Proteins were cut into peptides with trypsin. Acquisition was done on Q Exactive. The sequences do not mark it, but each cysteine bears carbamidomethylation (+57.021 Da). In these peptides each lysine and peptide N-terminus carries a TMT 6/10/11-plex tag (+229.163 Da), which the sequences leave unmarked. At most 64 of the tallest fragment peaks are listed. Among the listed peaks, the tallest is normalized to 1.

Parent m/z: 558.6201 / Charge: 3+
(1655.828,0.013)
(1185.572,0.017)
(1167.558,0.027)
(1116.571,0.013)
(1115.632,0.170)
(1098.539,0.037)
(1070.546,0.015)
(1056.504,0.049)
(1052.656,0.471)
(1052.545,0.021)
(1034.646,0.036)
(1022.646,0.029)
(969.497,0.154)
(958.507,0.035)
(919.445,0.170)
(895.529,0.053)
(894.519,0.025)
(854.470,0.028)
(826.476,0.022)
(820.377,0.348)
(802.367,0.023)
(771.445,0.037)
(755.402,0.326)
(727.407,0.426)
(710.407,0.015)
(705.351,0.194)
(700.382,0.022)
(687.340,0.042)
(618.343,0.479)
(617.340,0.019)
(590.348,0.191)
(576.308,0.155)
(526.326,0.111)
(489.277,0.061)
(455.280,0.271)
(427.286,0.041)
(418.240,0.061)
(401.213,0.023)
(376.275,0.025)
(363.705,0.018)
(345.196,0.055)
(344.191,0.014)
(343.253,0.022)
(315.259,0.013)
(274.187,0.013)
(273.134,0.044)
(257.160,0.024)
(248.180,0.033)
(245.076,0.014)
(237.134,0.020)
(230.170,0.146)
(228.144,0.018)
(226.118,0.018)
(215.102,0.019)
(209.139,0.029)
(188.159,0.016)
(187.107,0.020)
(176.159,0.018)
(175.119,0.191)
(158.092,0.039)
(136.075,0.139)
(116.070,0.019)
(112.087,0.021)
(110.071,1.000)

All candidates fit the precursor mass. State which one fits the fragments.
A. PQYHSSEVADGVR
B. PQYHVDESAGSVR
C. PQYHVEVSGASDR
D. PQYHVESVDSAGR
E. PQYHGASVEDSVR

Selected: B, PQYHVDESAGSVR.

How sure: 99%
Explained peaks:
  175.119 y1
  274.187 y2
  418.240 y4
  489.277 y5
  576.308 y6
  705.351 y7
  820.377 y8
  919.445 y9
  1056.504 y10
  455.280 b2
  618.343 b3
  755.402 b4
  854.470 b5
  969.497 b6
  1098.539 b7
  1185.572 b8
  158.092 y1-NH3
  257.160 y2-NH3
  344.191 y3-NH3
  401.213 y4-NH3
  687.340 y7-H2O
  802.367 y8-H2O
  1167.558 b8-H2O
  427.286 a2
  590.348 a3
  727.407 a4
  826.476 a5
  1070.546 a7
  187.107 int. SV
  209.139 int. HV-CO
  215.102 int. VD
  237.134 int. HV
  245.076 int. DE
  110.071 imm. H
  112.087 imm. R-NH3
  136.075 imm. Y
  230.170 intact tag